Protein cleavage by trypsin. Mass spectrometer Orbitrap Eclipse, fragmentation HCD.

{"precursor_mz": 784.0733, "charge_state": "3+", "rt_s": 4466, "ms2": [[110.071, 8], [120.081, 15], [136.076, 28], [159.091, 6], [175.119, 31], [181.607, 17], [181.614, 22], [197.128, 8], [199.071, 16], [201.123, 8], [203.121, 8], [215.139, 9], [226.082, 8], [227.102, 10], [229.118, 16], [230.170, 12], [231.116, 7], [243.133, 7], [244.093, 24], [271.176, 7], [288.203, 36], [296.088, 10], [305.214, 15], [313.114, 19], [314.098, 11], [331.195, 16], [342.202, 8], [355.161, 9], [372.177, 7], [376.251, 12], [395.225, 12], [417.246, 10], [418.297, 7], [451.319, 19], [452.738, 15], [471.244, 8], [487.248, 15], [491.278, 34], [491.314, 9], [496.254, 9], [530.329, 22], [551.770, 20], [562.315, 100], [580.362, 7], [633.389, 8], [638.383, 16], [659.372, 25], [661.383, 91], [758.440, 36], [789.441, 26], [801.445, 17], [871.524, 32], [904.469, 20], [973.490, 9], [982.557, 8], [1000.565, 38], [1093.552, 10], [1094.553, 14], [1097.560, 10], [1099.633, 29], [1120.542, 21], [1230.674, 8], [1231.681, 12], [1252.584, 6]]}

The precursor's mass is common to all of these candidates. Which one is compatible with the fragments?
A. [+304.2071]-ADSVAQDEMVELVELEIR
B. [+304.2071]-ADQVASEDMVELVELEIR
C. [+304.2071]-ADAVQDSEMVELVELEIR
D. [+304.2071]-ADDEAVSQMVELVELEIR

[+304.2071]-ADAVQDSEMVELVELEIR, candidate C. Matched ions (b and y): 13 for A, 14 for B, 17 for C and 13 for D.

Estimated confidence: high
Identified fragments: 175.119 is y1, 201.123 is int. VE-CO, 203.121 is int. MV-CO, 215.139 is int. EL-CO, 229.118 is int. VE, 231.116 is int. MV, 243.133 is int. EL, 244.093 is int. QD, 271.176 is y2-NH3, 288.203 is y2, 305.214 is cleaved tag, 342.202 is int. VEL, 372.177 is int. ELE, 376.251 is b1, 417.246 is y3, 471.244 is int. ELVE, 491.278 is b2, 530.329 is y4, 562.315 is b3, 633.389 is a4, 659.372 is y5, 661.383 is b4, 758.440 is y6, 789.441 is b5, 871.524 is y7, 904.469 is b6, 973.490 is b7-H2O, 982.557 is y8-H2O, 1000.565 is y8, 1099.633 is y9, 1120.542 is b8, 1230.674 is y10